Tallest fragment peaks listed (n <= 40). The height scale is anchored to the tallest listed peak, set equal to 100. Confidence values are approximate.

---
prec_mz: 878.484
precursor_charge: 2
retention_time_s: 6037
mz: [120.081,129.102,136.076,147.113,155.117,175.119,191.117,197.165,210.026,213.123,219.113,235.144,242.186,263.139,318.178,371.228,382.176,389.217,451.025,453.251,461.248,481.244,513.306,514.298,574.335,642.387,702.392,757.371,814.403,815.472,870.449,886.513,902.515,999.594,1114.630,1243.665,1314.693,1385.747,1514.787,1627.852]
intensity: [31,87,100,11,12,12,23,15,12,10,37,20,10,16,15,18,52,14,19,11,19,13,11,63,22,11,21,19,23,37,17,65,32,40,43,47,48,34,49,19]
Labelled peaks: 175.12 is y1 | 242.19 is b2 | 371.23 is b3 | 461.25 is y4 | 513.31 is b5 | 574.34 is y5 | 702.39 is y6 | 757.37 is b7 | 815.47 is y7 | 870.45 is b8 | 886.51 is y8 | 999.59 is y9 | 1114.63 is y10 | 1243.67 is y11 | 1314.69 is y12 | 1385.75 is y13 | 1514.79 is y14 | 1627.85 is y15
Peptide: KIEAAEDIALQLAQSR
Confidence: very high
Lower-ranked matches: none close
Protein: Prohibitin (DPMN_007351, A0A9D4RVY5)
Order taken from the database: A13-S15

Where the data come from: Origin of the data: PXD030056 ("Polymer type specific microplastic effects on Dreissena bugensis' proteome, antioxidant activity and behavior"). The biological material was derived from Dreissena rostriformis bugensis. Experimental condition: material: digestive gland. The peptides come from proteins digested with trypsin. Data acquired on Q Exactive HF-X.